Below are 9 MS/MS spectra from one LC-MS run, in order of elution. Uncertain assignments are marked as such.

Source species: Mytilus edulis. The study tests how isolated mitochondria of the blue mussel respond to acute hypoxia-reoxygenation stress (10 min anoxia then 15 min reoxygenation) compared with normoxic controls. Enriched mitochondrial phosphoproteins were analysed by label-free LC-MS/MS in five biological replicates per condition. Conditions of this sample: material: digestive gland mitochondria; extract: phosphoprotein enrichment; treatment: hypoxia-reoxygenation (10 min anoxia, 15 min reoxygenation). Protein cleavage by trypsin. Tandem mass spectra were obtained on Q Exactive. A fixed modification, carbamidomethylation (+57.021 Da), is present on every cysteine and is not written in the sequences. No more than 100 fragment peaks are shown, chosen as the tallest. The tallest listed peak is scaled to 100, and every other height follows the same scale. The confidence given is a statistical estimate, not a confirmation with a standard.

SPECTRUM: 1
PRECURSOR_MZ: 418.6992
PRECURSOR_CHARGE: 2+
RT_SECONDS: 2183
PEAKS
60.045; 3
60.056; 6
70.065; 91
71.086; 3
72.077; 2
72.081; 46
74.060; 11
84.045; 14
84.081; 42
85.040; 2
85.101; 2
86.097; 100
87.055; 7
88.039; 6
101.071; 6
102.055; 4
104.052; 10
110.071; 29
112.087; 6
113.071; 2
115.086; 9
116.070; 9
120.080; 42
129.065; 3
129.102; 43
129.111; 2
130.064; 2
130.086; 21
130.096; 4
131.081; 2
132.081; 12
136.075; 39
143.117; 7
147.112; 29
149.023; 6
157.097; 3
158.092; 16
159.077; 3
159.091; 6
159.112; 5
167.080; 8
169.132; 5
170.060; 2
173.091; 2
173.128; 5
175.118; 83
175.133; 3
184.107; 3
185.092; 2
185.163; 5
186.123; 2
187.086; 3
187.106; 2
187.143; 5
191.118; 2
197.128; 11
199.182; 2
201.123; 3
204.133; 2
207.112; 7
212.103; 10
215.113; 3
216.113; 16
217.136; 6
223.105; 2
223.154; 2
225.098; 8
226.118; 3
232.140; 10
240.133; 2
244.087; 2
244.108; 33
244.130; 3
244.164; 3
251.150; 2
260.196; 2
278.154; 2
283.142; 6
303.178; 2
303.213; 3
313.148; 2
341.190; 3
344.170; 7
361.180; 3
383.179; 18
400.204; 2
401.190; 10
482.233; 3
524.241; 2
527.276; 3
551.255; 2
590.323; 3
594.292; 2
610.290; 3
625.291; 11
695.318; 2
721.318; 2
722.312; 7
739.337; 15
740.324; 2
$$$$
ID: PNTYEGR (prob. 99%)
Modifications: none
Formula: C35H53N11O13
Calculated monoisotopic mass: 835.3824 Da
Labelled peaks: 70.065 = Imm-P, 175.118 = y1, 136.075 = Imm-Y, 158.092 = y1-NH3, 739.337 = y6, 84.045 = Imm-E-H2O, 74.060 = Imm-T, 625.291 = y5, 212.103 = b2, 232.140 = y2, 722.312 = y6-NH3, 87.055 = Imm-N, 112.087 = Imm-R-NH3, 102.055 = Imm-E, 215.113 = y2-NH3, 184.107 = a2, 361.180 = y3, 524.241 = y4, 721.318 = y6-H2O, 313.148 = b3, 129.111 = Imm-R

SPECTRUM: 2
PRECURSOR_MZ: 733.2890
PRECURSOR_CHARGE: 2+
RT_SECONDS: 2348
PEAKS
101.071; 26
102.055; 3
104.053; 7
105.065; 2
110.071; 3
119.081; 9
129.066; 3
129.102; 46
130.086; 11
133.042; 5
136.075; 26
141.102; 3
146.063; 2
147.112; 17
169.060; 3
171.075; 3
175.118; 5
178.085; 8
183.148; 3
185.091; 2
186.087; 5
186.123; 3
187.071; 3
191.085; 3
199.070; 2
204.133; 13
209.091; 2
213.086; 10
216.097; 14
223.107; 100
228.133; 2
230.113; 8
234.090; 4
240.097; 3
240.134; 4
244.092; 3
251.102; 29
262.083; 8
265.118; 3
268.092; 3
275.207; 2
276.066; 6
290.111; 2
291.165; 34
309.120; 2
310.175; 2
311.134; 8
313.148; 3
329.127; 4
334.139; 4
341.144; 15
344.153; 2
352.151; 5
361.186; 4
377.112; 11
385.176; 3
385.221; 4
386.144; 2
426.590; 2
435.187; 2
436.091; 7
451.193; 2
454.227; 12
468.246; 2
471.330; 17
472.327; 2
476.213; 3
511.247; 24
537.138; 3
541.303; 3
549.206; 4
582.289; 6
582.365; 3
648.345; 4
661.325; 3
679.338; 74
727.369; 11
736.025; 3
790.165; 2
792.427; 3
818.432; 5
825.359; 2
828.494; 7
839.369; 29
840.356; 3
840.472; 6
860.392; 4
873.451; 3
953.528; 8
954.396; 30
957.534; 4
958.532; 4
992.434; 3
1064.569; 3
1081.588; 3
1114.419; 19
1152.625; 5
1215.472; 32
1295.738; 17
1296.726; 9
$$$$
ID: SYTCDCPAGYSGK (prob. 75%); else anything else (prob. 25%)
Labelled peaks: 223.107 = a2, 679.338 = y7, 129.102 = y1-H2O, 291.165 = y3, 1215.472 = y11, 954.396 = y9, 251.102 = b2, 839.369 = y8, 136.075 = Imm-Y, 101.071 = int AG-CO, 511.247 = y5, 1114.419 = y10, 147.112 = y1, 204.133 = y2, 454.227 = y4, 130.086 = y1-NH3, 377.112 = int TCD, 262.083 = int TC, 436.091 = int CDC, 582.289 = y6, 276.066 = int CD, 352.151 = b3, 133.042 = Imm-C(cam), 549.206 = y10-NH3++, 329.127 = int CPA, 234.090 = int TC-CO, 334.139 = b3-H2O, 537.138 = int TCDC, 476.213 = int PAGYS, 186.123 = y2-H2O, 265.118 = int YT, 661.325 = y7-H2O, 129.066 = int AG

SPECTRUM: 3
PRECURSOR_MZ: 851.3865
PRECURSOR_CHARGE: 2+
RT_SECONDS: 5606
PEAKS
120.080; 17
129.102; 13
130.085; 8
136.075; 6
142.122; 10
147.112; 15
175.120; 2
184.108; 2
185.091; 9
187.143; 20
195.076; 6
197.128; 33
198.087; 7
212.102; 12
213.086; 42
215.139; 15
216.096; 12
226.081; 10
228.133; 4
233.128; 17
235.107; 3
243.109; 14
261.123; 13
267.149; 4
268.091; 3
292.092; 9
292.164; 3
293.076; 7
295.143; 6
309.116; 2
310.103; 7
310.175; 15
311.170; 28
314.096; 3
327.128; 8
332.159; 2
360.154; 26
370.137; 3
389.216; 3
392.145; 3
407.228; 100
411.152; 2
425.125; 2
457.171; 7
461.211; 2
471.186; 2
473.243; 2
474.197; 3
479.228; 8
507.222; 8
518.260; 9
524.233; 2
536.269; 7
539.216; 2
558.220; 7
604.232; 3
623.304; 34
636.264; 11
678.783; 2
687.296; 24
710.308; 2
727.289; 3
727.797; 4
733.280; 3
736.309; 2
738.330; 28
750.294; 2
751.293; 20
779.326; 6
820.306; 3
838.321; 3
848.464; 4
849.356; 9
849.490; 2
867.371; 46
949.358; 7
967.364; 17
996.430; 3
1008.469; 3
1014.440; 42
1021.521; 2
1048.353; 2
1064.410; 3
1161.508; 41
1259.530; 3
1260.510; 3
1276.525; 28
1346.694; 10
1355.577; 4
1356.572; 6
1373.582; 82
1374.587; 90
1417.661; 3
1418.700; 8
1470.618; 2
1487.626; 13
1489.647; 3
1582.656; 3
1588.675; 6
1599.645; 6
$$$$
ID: ITNPDFFEDSEPYK (prob. 75%); else anything else (prob. 25%)
Labelled peaks: 407.228 = y3, 1374.587 = b12-H2O, 1373.582 = y11, 867.371 = y7, 1014.440 = y8, 213.086 = int PD, 1161.508 = y9, 623.304 = y5, 197.128 = b2-H2O, 738.330 = y6, 1276.525 = y10, 311.170 = b3-H2O, 360.154 = int PDF, 687.296 = y11++, 187.143 = a2, 751.293 = int PDFFED, 233.128 = int PY-CO, 120.080 = Imm-F, 310.175 = y2, 215.139 = b2, 147.112 = y1, 261.123 = int PY, 1487.626 = y12, 129.102 = y1-H2O, 212.102 = int NP, 216.096 = int TN, 636.264 = int PDFFE, 849.356 = y7-H2O, 518.260 = y4-H2O, 185.091 = int PD-CO, 507.222 = int PDFF, 130.085 = y1-NH3, 327.128 = int NPD, 536.269 = y4, 198.087 = int TN-H2O, 1588.675 = y13, 295.143 = int FF, 136.075 = Imm-Y, 267.149 = int FF-CO, 1355.577 = y11-H2O, 474.197 = int NPDF, 389.216 = y3-H2O, 292.164 = y2-H2O, 392.145 = int FED, 996.430 = y8-H2O, 678.783 = y11-NH3++, 184.108 = int NP-CO, 524.233 = b5-NH3

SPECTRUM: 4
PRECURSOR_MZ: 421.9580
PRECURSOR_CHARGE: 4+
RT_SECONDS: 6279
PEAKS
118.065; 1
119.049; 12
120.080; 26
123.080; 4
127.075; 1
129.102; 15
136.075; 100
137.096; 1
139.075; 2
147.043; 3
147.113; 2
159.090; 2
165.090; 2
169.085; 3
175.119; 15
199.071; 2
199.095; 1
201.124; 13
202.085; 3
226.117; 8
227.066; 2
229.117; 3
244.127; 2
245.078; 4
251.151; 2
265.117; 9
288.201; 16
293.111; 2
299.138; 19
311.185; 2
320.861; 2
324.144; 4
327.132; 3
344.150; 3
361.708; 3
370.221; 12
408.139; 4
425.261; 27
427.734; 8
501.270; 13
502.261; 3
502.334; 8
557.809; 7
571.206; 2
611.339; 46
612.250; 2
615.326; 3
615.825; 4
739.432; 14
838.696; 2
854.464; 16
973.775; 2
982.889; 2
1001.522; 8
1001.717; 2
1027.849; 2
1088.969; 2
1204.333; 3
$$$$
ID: YYEDLFDKWHIR (prob. 99%)
Modifications: none
Formula: C81H109N19O21
Calculated monoisotopic mass: 1683.8045 Da
Labelled peaks: 136.075 = Imm-Y, 611.339 = y4, 425.261 = y3, 120.080 = Imm-F, 299.138 = a2, 854.464 = y6, 288.201 = y2, 175.119 = y1, 739.432 = y5, 501.270 = y7++, 201.124 = int DL-CO, 370.221 = y5++, 265.117 = int YE-CO, 1001.522 = y7, 427.734 = y6++, 557.809 = y8++, 324.144 = int WH, 408.139 = int YED, 615.825 = y9++ M+1, 245.078 = int ED, 615.326 = y9++, 327.132 = b2, 361.708 = y5-NH3++, 229.117 = int DL, 571.206 = b4, 293.111 = int YE, 159.090 = Imm-W, 244.127 = int DK, 227.066 = int ED-H2O, 251.151 = int HI

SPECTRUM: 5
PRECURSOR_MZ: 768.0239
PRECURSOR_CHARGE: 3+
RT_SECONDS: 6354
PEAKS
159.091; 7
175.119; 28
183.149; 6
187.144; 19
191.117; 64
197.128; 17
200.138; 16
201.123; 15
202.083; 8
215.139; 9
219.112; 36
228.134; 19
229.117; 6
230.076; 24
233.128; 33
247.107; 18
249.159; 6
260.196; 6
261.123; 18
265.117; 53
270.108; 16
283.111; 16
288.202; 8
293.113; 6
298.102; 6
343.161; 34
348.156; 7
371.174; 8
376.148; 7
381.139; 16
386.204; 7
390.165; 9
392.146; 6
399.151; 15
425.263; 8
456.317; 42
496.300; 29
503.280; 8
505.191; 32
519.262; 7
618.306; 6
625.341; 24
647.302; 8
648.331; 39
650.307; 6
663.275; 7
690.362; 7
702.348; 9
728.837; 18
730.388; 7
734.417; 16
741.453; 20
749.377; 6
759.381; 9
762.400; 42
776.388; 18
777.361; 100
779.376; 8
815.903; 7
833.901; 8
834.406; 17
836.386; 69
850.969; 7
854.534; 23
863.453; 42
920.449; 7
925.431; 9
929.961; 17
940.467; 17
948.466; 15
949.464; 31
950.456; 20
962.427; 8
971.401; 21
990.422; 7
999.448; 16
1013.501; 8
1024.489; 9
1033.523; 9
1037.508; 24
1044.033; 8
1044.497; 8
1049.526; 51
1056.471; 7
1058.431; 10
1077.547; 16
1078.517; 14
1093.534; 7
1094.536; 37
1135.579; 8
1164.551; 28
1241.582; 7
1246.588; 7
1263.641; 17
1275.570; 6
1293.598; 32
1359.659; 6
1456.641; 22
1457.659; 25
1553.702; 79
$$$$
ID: AFEDATLPYEDWTHEAHLR selected as M+1 (prob. 99%)
Modifications: none
Formula: C104H145N27O33
Calculated monoisotopic mass: 2300.0498 Da
Labelled peaks: 777.361 = y12++, 1553.702 = y12, 191.117 = a2, 1049.526 = y8, 863.453 = y7, 762.400 = y6, 219.112 = b2, 505.191 = int PYED, 1293.598 = y10, 496.300 = y4, 1164.551 = y9, 175.119 = y1, 625.341 = y5, 1456.641 = y11, 728.837 = y11++, 834.406 = y13++ M+1, 390.165 = int PYE, 288.202 = y2, 833.901 = y13++, 425.263 = y3, 647.302 = y10++, 159.091 = Imm-W, 348.156 = b3, 1275.570 = y10-H2O, 392.146 = int FED

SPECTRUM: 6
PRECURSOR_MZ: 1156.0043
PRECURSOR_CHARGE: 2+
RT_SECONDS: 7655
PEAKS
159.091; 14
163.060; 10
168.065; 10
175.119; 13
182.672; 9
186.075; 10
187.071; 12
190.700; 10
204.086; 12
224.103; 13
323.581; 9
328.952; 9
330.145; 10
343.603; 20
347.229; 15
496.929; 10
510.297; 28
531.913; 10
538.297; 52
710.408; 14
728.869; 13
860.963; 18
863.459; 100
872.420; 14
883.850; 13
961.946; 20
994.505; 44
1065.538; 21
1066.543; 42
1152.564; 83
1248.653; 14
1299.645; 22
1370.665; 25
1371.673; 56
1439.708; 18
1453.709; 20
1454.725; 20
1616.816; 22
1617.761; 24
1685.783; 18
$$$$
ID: GESDPGSYM(ox)AFSAMPLDIYSR selected as M+1 (prob. 85%); else anything else (prob. 15%)
Modifications: oxidation on M9
Formula: C100H148N24O35S2
Calculated monoisotopic mass: 2308.9980 Da
Labelled peaks: 863.459 = y7, 1152.564 = y10, 1371.673 = y12 M+1, 538.297 = y4, 994.505 = y8, 1066.543 = y9 M+1, 1370.665 = y12, 1299.645 = y11, 1065.538 = y9, 1453.709 = y13-CH4SO, 175.119 = y1, 187.071 = b2

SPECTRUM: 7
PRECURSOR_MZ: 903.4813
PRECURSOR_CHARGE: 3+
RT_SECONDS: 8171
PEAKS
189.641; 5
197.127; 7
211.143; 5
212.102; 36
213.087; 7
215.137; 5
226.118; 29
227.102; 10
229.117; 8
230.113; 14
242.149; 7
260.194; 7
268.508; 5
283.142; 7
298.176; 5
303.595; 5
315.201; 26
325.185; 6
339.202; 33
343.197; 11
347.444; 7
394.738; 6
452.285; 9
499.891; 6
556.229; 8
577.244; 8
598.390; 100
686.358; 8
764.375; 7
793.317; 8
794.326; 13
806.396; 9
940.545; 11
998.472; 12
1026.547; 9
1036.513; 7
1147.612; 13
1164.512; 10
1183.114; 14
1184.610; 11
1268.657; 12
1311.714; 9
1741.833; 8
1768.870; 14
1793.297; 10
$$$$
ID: ATGLANEDLNRLQEEIDQVPQLIK selected as M+1 (prob. 90%)
Modifications: none
Formula: C116H195N33O41
Calculated monoisotopic mass: 2706.4188 Da
Labelled peaks: 598.390 = y5, 212.102 = b3-H2O, 339.202 = int PQL, 226.118 = int PQ, 315.201 = a4, 230.113 = b3, 1183.114 = y20++, 1268.657 = b12, 343.197 = b4, 940.545 = y8, 1311.714 = y11, 452.285 = int PQLI, 229.117 = int DL, 260.194 = y2, 242.149 = int LQ, 197.127 = int VP, 325.185 = b4-H2O

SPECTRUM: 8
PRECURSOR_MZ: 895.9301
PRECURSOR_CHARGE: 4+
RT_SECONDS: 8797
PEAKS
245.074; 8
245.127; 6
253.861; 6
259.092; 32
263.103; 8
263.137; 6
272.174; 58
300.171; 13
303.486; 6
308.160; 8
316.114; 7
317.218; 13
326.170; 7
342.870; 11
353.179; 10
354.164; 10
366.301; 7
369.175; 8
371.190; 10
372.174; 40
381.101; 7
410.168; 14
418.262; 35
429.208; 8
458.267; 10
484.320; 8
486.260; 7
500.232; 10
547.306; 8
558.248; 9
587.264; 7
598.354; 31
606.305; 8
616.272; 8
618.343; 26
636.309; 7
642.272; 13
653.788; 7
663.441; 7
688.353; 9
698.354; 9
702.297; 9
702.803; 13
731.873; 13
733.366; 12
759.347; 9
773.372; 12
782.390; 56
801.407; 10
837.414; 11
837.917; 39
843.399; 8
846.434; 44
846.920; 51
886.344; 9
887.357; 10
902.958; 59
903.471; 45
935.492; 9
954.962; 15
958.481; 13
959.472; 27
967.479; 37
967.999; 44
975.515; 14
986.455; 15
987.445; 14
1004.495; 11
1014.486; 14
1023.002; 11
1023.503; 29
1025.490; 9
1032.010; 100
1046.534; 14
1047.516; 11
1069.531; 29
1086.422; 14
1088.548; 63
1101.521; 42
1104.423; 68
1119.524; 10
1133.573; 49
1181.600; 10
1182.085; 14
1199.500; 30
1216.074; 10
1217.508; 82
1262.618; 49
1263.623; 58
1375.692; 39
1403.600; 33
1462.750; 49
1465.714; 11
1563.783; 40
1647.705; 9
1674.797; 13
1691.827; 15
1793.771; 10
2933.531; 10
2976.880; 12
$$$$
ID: EKETGDEDAELWIEEIQTSIESANKDAETGLK selected as M+2 (prob. 98%)
Modifications: none
Formula: C151H240N38O62
Calculated monoisotopic mass: 3577.6795 Da
Labelled peaks: 1032.010 = y19++, 1217.508 = b11, 1104.423 = b10, 1088.548 = y20++, 902.958 = y17++, 272.174 = int LW-CO, 1263.623 = y12 M+1, 782.390 = y15++, 1133.573 = y11, 1462.750 = y14, 1262.618 = y12, 846.434 = y16++, 1563.783 = y15, 372.174 = int IEE, 837.917 = y16-NH3++, 1375.692 = y13, 967.479 = y18++, 418.262 = y4, 1403.600 = b12, 259.092 = int EE, 1199.500 = b11-H2O, 1023.503 = y19-NH3++, 618.343 = y6, 1691.827 = y16, 1046.534 = y10, 1086.422 = b10-H2O, 975.515 = y9, 702.803 = b12++ M+1, 317.218 = y3, 731.873 = y14++, 1674.797 = y16-NH3, 300.171 = int LW, 958.481 = y9-NH3, 642.272 = b6-H2O, 773.372 = y15-H2O++, 733.366 = y7, 837.414 = y16-H2O++, 1023.002 = y19-H2O++, 500.232 = int EEIQ, 354.164 = int IEE-H2O, 1181.600 = y21++, 371.190 = int EIQ, 353.179 = int EIQ-H2O, 886.344 = b8-H2O, 702.297 = b12++, 688.353 = y13++, 369.175 = b3-H2O, 245.074 = int DE, 429.208 = int ELW, 547.306 = y5, 316.114 = int EDA

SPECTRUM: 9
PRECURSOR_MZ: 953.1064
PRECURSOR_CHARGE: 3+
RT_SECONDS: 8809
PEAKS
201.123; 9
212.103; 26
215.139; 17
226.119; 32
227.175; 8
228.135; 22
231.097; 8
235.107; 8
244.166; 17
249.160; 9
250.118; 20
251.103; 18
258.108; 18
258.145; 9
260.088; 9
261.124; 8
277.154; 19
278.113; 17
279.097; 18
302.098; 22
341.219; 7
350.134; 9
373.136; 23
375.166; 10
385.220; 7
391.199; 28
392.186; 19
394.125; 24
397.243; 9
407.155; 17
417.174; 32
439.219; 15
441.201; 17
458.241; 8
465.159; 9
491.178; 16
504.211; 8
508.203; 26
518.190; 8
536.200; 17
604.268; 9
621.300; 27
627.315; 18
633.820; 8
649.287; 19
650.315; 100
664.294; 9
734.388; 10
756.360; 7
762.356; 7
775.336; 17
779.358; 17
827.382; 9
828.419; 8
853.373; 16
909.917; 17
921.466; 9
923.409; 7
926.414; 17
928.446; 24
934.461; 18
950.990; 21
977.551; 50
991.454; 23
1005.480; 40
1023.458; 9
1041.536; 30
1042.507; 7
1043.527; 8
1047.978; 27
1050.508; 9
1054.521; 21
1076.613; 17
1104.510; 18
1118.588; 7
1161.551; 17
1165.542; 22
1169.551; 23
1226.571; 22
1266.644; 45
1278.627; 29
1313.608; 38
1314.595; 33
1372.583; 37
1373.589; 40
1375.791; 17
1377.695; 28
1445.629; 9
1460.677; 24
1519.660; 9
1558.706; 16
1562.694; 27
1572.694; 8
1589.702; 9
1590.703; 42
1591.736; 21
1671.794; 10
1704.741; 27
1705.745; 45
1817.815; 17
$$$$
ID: AADDYLLNYLDEFSGDKFEPNYEK selected as M+1 (prob. 99%)
Modifications: none
Formula: C130H182N28O45
Calculated monoisotopic mass: 2855.2814 Da
Labelled peaks: 650.315 = y5, 1705.745 = y14 M+1, 1590.703 = y13 M+1, 1313.608 = y11, 391.199 = int LNY, 1704.741 = y14, 1047.978 = y17++, 508.203 = a5, 1460.677 = y12, 394.125 = int DDY, 1169.551 = y9, 373.136 = b4, 302.098 = int ADD, 1226.571 = y10, 1054.521 = y8, 649.287 = b6, 1104.510 = y18++, 258.108 = b3, 1817.815 = y15, 536.200 = b5, 407.155 = int NYE, 779.358 = y6, 439.219 = y3, 375.166 = int PNY, 260.088 = int SGD, 465.159 = int ADDY, 1589.702 = y13, 258.145 = y2-H2O, 1572.694 = y13-NH3, 518.190 = b5-H2O, 504.211 = int EPNY, 341.219 = int LLN